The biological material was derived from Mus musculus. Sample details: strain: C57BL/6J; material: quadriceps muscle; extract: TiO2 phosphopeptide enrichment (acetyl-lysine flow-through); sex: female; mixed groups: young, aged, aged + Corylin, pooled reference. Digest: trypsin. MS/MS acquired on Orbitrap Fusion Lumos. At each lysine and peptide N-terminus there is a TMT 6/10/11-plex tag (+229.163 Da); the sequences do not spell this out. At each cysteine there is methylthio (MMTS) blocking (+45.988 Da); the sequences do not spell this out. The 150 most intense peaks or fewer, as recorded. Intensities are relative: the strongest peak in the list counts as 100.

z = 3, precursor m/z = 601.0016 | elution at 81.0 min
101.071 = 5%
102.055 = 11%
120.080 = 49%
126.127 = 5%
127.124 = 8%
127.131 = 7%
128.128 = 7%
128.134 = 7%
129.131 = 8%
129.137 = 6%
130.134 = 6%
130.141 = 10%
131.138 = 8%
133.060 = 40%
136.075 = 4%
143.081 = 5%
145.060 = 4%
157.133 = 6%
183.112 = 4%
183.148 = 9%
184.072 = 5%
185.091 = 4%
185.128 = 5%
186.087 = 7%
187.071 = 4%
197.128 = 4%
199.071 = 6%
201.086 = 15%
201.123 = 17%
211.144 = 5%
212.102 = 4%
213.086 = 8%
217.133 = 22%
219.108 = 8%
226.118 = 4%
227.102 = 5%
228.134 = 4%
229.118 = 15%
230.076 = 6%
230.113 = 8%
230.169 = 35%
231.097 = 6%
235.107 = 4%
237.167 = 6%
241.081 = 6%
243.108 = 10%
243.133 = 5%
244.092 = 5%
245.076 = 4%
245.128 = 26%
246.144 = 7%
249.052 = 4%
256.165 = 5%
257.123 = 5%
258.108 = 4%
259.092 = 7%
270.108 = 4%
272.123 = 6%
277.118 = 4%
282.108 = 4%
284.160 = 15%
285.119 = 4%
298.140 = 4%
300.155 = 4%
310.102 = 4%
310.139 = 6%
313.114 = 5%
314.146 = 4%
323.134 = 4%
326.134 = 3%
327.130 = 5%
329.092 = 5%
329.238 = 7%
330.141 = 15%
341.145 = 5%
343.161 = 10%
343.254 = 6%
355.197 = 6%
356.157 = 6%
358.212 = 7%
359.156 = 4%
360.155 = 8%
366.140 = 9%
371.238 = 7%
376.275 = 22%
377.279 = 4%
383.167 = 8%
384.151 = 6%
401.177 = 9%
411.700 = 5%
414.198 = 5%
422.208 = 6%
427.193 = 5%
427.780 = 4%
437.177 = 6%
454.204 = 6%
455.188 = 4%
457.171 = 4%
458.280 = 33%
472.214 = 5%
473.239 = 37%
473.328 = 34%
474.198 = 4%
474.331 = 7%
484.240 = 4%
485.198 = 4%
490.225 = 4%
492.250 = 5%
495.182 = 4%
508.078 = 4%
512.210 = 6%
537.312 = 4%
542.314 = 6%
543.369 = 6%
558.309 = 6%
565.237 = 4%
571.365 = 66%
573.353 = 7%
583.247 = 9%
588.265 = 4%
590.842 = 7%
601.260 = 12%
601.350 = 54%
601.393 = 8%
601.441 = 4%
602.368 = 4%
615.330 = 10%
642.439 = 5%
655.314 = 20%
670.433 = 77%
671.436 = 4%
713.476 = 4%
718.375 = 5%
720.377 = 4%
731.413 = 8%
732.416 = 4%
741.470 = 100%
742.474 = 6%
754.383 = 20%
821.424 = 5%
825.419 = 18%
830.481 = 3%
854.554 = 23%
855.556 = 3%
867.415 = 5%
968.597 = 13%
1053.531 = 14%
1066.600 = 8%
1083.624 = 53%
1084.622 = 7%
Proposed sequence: VEIVAINDPFIDLN [99%]
Modifications: only the fixed ones; Monoisotopic mass: 1799.9872 Da; Precursor mass error: -2.3 ppm; Share of listed intensity explained: 53%; Bonds covered: 10 of 13; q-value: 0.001
Labelled peaks: 133.060 y1; 246.144 y2; 718.375 y6; 329.238 b1; 458.280 b2; 571.365 b3; 670.433 b4; 741.470 b5; 854.554 b6; 968.597 b7; 1083.624 b8; 228.134 y2-H2O; 229.118 y2-NH3; 343.161 y3-H2O; 1066.600 b8-NH3; 543.369 a3; 642.439 a4; 713.476 a5; 157.133 internal AI-CO; 185.091 internal DP-CO; 185.128 internal AI; 213.086 internal DP; 217.133 internal PF-CO; 230.076 internal ND; 243.133 internal EI; 245.128 internal PF; 327.130 internal NDP; 358.212 internal PFI; 360.155 internal DPF; 414.198 internal AIND; 473.239 internal DPFI; 474.198 internal NDPF; 102.055 imm(E); 120.080 imm(F); 230.169 tag ion; 126.127 tag reporter; 127.124 tag reporter; 127.131 tag reporter; 128.128 tag reporter; 128.134 tag reporter; 129.131 tag reporter; 129.137 tag reporter; 130.134 tag reporter; 130.141 tag reporter; 131.138 tag reporter; 671.436 b4 13C; 742.474 b5 13C; 855.556 b6 13C; 1084.622 b8 13C